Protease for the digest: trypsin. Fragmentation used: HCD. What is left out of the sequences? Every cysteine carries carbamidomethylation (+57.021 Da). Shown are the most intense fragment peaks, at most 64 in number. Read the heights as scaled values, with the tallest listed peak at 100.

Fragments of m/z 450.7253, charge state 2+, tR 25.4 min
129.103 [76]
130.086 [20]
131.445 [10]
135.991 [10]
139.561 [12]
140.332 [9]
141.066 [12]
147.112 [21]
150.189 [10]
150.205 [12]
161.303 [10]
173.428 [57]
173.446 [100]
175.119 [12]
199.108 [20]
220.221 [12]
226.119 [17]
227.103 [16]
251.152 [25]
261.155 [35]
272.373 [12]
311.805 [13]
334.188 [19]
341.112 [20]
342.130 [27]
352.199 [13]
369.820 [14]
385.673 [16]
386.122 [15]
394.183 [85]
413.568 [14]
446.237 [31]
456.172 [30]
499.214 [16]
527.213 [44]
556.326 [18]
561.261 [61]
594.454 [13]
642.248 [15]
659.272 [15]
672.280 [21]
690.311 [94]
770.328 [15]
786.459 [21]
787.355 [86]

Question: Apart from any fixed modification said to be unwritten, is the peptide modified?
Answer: No, nothing to report.

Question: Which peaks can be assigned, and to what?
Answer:
147.112: y1
261.155: y2
446.237: y4
561.261: y5
690.311: y6
787.355: y7
394.183: y7(2+)
129.103: y1-H2O
130.086: y1-NH3
770.328: y7-NH3
385.673: y7-NH3(2+)
342.130: int. PED
456.172: int. PEDN
527.213: int. PEDNA

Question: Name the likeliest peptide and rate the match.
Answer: IPEDNANK
Confidence in the match: firm, 99%

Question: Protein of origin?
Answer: Wings apart-like protein homolog (Wapl, Q65Z40), residues 150 to 157.

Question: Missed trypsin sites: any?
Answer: No site was missed.